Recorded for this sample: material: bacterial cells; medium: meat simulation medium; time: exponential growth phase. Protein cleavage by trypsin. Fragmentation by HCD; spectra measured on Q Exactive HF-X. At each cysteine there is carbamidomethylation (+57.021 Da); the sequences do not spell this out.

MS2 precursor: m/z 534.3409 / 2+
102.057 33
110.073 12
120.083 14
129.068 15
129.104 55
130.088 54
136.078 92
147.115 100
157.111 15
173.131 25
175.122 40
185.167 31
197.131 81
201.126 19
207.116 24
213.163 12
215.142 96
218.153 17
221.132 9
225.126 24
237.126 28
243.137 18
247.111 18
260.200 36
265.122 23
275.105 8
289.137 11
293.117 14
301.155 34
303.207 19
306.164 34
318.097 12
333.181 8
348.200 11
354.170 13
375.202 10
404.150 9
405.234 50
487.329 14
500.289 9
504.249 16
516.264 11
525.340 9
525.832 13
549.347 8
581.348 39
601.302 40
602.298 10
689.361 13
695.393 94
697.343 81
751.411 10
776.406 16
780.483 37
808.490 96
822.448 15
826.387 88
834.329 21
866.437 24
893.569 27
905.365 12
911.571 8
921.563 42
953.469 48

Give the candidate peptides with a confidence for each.
RPIVDNLIK, 99%

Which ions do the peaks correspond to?
129.10	y1-H2O+
130.09	y1-NH3+
147.12	y1+
260.20	y2+
348.20	b6++
487.33	y4+
581.35	b5+
695.39	b6+
893.57	a8+
911.57	y8+
921.56	b8+

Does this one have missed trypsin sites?
No missed sites.

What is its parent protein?
ATP synthase subunit delta (atpH, A0A2R7ZYI1, Carnobacterium divergens), residues 61 to 69.